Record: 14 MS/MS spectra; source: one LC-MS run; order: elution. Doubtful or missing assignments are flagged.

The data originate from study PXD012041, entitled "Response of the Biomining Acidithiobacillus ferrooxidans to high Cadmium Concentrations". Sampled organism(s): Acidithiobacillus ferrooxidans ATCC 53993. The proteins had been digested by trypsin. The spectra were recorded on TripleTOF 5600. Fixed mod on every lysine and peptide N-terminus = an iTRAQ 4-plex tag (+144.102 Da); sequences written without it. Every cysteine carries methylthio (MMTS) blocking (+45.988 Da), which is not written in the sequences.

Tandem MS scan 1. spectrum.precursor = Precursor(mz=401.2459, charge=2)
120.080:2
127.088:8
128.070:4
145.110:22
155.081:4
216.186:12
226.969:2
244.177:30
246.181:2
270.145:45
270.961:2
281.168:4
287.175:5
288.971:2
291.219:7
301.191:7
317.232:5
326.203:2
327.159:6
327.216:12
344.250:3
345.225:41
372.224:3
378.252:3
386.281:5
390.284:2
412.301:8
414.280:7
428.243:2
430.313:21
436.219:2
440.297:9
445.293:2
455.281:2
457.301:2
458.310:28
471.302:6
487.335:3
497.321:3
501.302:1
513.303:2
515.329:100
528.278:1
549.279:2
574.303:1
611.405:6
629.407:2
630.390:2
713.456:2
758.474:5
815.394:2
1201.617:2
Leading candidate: unknown

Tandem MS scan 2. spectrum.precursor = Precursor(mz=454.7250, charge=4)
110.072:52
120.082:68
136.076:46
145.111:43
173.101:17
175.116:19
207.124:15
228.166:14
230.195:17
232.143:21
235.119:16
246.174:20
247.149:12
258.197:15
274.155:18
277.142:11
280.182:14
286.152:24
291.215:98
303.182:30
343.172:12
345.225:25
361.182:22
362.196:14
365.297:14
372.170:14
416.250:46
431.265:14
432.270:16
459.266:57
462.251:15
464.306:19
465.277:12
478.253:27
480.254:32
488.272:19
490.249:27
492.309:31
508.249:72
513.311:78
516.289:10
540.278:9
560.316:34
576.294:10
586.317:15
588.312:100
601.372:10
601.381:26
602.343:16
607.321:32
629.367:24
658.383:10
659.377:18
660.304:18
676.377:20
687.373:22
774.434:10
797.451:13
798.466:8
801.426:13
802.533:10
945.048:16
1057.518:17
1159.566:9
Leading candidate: no reliable match

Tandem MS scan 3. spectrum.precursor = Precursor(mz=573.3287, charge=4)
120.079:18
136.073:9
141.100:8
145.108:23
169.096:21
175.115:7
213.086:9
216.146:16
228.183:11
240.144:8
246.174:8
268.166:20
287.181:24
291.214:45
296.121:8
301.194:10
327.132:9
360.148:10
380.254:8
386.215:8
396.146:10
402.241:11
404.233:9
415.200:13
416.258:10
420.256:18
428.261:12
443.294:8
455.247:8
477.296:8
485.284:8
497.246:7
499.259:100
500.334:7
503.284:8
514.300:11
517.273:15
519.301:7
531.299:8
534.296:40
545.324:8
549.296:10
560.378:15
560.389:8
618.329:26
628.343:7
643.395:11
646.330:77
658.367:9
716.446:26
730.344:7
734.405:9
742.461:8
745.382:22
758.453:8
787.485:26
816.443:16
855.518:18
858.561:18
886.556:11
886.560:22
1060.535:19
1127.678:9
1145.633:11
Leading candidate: IQEKVGSDGLVHRYEK, probability 75%
Peak annotations:
136.073	Y immonium
145.108	intact tag
291.214	y1
402.241	y2-H2O
420.256	y2
658.367	b10 2+
787.485	b4
858.561	a5
886.560	b5
1145.633	b8

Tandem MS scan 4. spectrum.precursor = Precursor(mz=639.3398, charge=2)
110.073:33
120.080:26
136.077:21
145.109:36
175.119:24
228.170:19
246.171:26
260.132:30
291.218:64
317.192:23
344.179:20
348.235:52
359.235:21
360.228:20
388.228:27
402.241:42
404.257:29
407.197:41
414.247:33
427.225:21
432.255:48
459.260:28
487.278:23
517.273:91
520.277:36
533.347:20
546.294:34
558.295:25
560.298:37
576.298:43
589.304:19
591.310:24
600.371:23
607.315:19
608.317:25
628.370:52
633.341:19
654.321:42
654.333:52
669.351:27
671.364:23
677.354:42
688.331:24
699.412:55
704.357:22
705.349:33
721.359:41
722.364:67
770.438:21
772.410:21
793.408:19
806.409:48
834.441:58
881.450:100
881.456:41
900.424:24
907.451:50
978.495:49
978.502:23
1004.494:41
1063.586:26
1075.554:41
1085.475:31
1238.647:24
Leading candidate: unassigned

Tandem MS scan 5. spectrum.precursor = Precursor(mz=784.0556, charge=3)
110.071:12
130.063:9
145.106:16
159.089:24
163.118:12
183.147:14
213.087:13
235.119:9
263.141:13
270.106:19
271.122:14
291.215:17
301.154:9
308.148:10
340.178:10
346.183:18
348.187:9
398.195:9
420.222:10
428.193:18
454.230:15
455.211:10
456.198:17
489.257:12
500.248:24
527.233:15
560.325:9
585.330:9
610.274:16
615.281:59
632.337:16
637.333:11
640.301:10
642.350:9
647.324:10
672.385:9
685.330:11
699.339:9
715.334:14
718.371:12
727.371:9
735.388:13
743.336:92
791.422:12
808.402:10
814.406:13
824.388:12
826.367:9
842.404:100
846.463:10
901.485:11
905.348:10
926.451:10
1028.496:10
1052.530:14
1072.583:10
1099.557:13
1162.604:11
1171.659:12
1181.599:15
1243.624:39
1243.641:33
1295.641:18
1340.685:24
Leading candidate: SNPGDQVPLENPIAPDGWATAG, probability 85%
Mods: only the fixed ones
Molecular formula: C100[13C]3H156N27[15N]O35
Precursor mass error: +3.9 ppm
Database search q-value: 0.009
From protein: VWA domain-containing protein (DN052_10705, A0A2W1K361)
Taxon: Acidithiobacillus ferrooxidans
Peak annotations:
159.089	W immonium
270.106	internal PGD
301.154	y4-H2O
346.183	b2
454.230	internal PLEN
500.248	b4
615.281	b5
743.336	b6
824.388	b7-H2O
842.404	b7
1052.530	b9
1181.599	b10
1295.641	b11

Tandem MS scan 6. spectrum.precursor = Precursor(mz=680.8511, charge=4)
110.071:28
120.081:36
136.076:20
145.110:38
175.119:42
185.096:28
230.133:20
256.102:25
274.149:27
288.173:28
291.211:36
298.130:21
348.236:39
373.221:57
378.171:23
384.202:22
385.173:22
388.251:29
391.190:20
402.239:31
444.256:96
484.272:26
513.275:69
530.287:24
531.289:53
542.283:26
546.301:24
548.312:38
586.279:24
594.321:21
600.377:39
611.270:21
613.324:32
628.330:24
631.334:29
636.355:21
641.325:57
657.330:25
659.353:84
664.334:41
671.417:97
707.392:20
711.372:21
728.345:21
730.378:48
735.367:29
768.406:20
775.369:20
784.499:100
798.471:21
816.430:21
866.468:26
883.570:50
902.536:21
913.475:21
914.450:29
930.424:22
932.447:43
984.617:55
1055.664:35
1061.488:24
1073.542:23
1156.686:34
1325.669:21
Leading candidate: not identified

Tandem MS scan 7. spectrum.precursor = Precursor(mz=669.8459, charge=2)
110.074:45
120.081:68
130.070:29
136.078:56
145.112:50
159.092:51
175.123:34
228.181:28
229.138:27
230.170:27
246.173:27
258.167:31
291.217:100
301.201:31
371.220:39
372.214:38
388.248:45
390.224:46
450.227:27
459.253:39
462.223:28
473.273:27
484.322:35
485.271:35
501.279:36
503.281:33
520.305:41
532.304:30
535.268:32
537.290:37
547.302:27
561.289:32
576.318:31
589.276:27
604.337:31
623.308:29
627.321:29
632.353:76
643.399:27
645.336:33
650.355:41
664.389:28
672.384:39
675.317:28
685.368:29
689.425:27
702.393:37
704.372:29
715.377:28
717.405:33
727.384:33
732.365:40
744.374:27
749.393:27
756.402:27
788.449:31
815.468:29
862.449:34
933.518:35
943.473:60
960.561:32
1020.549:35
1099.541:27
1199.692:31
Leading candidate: no reliable match

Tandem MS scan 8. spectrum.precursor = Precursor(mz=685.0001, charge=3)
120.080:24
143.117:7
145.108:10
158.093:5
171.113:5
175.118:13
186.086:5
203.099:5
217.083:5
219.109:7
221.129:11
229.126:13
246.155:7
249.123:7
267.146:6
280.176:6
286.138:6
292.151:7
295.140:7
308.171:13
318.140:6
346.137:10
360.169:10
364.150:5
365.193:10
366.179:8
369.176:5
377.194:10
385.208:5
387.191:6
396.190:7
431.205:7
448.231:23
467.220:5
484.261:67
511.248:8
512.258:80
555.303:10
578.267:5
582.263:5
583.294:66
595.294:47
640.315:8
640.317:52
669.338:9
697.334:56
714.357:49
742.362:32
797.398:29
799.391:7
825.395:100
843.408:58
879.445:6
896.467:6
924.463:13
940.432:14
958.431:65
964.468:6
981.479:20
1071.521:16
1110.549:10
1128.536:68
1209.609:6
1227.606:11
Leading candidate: YGFAGGQVGLDTFFAMAR at M+1, probability 90%
Mods: only the fixed ones
Molecular formula: C92[13C]3H138N23[15N]O25S
Peak annotations:
120.080	F immonium
143.117	internal GL-CO
145.108	intact tag
158.093	y1-NH3
171.113	internal GL
175.118	y1
186.086	internal GQ
219.109	internal FA
221.129	internal TF-CO
229.126	y2-NH3
246.155	y2
249.123	internal TF
267.146	internal FF-CO
280.176	a1
286.138	internal GLD
295.140	internal FF
308.171	b1
346.137	internal DTF-H2O
360.169	y3-NH3
364.150	internal DTF
365.193	b2
366.179	internal FFA
377.194	y3
385.208	internal VGLD
396.190	internal TFF
431.205	y4-NH3
448.231	y4
484.261	a3
512.258	b3
555.303	a4
578.267	y5-NH3
583.294	b4
595.294	y5
640.317	b5
669.338	y12-H2O 2+
697.334	b6
742.362	y6
797.398	a7
825.395	b7
843.408	y7
896.467	a8
924.463	b8
940.432	y8-H2O
958.431	y8
964.468	b9-NH3
981.479	b9
1071.521	y9
1110.549	y10-H2O
1128.536	y10
1209.609	b11
1227.606	y11

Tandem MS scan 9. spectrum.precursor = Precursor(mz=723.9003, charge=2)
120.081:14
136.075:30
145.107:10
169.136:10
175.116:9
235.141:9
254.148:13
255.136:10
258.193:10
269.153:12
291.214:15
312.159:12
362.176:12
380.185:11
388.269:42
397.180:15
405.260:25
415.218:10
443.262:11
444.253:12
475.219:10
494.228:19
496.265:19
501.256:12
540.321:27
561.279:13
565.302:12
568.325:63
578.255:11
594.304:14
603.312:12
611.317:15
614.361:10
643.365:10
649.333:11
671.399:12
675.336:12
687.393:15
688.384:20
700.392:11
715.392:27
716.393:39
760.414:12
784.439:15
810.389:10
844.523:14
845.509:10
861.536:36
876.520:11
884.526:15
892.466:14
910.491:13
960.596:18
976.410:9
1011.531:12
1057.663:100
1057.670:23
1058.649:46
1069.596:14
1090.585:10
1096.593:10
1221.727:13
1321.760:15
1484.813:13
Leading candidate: no confident match

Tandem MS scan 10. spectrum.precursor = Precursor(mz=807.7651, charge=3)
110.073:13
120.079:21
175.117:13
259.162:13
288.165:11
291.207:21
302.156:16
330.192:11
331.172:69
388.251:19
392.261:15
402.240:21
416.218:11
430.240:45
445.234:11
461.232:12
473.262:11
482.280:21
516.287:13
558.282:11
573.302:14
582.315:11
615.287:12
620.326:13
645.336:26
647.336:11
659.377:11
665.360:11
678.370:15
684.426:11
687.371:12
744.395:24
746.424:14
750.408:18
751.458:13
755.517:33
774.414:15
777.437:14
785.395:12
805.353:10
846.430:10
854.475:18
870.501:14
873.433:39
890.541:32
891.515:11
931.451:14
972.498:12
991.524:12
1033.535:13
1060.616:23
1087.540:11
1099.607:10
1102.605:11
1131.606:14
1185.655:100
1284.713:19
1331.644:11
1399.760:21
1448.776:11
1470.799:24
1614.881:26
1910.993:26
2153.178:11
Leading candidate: GGAVSEVEVETSAGIITSVITTR at M+1, probability 90%
Mods: only the fixed ones
Molecular formula: C100[13C]3H178N27[15N]O38
Peak annotations:
175.117	y1
330.192	b3
473.262	y4-NH3
516.287	b5
645.336	b6
659.377	y6-NH3
744.395	b7
774.414	y15 2+
777.437	y7
873.433	b8
890.541	y8
972.498	b9
1060.616	y10
1448.776	y14

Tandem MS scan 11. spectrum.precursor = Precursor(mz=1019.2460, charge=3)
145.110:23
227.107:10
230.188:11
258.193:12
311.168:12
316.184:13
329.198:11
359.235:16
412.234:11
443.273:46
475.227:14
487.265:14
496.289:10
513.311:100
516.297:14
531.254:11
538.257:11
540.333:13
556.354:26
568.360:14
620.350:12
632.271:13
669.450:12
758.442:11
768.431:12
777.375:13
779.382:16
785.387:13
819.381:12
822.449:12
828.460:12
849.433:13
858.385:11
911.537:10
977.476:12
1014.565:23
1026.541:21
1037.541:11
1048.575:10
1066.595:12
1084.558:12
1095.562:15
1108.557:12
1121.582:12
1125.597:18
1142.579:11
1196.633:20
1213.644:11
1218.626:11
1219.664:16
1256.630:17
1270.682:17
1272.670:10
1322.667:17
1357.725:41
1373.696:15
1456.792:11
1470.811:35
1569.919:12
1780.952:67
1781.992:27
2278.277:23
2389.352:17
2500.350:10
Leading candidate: AVQLLQQSGVKELFTVDVLADPQIR, probability 90%
Mods: only the fixed ones
Molecular formula: C132[13C]6H231N35[15N]2O40
Precursor mass error: -5.2 ppm
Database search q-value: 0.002
From protein: Glutaredoxin (grxD, A0A2W1KNS4)
Taxon: Acidithiobacillus ferrooxidans
Peak annotations:
145.110	intact tag
443.273	b3
496.289	y4-NH3
513.311	y4
556.354	b4
669.450	b5
911.537	y8
1026.541	y9
1569.919	b12
2500.350	y21
Probable second peptide in the scan: LPGGVLSGAQWLALGDIAR [z=2] - y9 1014.565, y12 1270.682, y13 1357.725, y18 1780.952

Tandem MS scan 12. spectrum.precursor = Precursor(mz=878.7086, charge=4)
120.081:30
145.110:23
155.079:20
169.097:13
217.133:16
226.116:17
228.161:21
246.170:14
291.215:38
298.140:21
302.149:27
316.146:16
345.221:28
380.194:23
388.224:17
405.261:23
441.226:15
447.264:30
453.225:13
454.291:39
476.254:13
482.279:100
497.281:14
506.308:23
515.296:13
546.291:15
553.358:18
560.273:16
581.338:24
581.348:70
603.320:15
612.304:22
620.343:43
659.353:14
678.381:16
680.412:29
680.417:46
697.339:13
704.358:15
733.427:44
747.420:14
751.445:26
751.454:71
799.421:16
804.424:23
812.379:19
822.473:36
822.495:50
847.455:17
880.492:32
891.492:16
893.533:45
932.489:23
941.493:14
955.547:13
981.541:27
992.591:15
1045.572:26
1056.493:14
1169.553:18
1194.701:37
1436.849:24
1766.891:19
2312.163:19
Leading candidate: none found

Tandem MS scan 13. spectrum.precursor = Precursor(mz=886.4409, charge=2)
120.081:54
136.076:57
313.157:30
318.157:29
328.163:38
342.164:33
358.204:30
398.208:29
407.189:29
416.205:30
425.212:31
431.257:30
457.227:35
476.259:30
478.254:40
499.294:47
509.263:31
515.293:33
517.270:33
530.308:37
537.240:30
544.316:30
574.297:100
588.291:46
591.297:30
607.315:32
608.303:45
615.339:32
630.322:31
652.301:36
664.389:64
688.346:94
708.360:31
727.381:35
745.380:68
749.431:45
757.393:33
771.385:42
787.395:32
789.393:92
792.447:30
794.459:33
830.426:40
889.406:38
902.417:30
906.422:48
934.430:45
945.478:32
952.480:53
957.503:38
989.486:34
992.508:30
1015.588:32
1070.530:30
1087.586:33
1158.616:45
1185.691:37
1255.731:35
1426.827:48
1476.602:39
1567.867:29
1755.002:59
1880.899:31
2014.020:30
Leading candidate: unidentified

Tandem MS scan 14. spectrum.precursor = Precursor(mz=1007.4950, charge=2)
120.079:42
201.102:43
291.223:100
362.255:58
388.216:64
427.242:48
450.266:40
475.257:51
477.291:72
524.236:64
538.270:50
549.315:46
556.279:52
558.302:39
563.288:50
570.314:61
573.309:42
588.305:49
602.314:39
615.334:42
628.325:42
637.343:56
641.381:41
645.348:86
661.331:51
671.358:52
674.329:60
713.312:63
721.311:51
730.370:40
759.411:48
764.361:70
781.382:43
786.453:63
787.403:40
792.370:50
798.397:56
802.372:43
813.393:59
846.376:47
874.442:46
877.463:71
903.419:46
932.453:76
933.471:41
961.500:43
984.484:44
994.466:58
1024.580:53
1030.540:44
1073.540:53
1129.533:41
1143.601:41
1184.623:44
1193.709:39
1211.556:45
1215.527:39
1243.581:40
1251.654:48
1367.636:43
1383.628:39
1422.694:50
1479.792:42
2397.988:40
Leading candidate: no confident match